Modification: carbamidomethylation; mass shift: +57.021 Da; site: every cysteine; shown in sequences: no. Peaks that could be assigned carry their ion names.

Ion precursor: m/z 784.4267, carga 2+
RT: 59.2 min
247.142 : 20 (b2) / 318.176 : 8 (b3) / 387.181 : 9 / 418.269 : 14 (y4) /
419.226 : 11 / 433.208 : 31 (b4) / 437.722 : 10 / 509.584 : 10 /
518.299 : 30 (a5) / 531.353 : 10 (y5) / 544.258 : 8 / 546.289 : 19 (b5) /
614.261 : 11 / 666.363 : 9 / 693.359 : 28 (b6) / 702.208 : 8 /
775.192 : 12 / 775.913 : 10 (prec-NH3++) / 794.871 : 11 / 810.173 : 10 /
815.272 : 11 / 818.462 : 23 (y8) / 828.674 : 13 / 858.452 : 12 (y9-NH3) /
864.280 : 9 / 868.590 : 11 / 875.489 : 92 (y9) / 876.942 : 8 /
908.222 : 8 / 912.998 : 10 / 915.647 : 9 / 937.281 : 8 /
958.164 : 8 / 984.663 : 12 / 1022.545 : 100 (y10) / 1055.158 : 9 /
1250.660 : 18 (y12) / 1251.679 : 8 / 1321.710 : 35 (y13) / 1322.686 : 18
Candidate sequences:
1) FVADLFGDTAISAIK [0.99]
PTMs: none; Molecular formula: C73H114N16O22; Calculated mass: 1566.8294 Da; Precursor error: +6.0 ppm; Share of listed intensity explained: 64%; Backbone bonds with an ion: 8 of 14; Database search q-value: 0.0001; From protein: Phosphoglycerate kinase (NEF87_004365, A0ABY6HXD5); Location: 91-105; Precursor neutral mass: 1566.839 Da; Order taken from the database: F1-V2, D8-A10, S12-K15

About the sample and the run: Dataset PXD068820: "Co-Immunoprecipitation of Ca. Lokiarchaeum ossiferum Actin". The biological material was derived from Candidatus Lokiarchaeum ossiferum. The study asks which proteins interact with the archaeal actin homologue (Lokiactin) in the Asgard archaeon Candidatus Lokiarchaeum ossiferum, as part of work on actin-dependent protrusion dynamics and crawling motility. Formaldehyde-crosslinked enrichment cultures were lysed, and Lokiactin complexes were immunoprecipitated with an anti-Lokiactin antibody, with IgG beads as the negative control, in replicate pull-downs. Protease for the digest: trypsin. Instrument | timsTOF HT.